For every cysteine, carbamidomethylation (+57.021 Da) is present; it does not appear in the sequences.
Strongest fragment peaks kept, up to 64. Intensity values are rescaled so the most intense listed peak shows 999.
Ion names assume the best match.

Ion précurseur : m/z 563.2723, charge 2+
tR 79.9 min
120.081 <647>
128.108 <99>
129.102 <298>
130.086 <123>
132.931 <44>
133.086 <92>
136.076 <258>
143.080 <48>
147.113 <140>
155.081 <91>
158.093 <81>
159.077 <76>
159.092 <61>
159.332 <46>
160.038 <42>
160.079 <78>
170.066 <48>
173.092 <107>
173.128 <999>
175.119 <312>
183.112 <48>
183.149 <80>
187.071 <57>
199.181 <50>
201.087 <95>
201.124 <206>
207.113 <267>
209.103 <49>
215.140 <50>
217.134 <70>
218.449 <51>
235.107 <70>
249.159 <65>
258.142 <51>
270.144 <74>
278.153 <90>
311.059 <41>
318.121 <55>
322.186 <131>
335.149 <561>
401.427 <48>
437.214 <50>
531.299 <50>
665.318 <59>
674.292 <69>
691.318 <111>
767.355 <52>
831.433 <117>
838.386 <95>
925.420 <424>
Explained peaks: 173.128 (a2) | 120.081 (imm F) | 335.149 (y2) | 925.420 (y7) | 175.119 (y1) | 207.113 (int(SF-CO)) | 201.124 (b2) | 691.318 (y5) | 838.386 (y6) | 158.093 (y1-NH3) | 270.144 (b3-H2O) | 235.107 (int(SF)) | 674.292 (y5-NH3) | 318.121 (y2-NH3) | 183.112 (b2-H2O)
Assignment: SISFQLDCR
Confidence: high, 99%
Not ruled out: none found
Mods: only the fixed ones; Formula: C47H76N14O16S; Calculated monoisotopic mass: 1124.5284 Da; Matched intensity: 58%; Bonds covered: 5 of 8; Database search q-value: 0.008; Observed mass: 1124.530 Da

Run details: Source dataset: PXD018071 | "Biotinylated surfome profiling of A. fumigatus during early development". The sample analysed here came from Aspergillus fumigatus CEA10. Sample conditions: strain: CEA10; extract: SDS buffer extract. The protease used was trypsin. Mass spectrometer used: Q Exactive HF.